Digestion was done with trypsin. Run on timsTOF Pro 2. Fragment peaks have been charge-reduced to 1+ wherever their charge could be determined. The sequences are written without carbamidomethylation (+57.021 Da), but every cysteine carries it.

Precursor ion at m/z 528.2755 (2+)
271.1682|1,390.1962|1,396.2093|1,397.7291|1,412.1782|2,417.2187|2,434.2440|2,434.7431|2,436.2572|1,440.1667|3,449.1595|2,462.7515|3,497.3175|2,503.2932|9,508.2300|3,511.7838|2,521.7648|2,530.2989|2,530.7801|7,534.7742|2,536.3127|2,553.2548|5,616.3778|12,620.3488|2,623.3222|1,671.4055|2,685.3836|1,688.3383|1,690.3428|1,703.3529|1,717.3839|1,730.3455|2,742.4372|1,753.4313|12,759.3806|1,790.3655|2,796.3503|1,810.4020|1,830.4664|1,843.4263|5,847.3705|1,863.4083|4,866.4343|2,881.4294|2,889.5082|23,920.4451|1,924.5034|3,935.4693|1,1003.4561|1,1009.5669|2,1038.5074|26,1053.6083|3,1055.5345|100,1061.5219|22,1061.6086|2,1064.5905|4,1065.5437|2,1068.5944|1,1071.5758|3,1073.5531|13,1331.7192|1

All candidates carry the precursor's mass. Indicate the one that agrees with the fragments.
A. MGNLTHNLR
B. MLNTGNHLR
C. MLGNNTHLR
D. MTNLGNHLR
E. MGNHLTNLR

E

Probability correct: 0.99
Explained peaks: 503.2932 (y4+), 616.3778 (y5+), 753.4313 (y6+), 434.2440 (y7++), 924.5034 (y8+), 462.7515 (y8++), 440.1667 (b4+), 553.2548 (b5+), 881.4294 (b8+), 863.4083 (b8-H2O+), 412.1782 (a4+), 1055.5345 (parent+)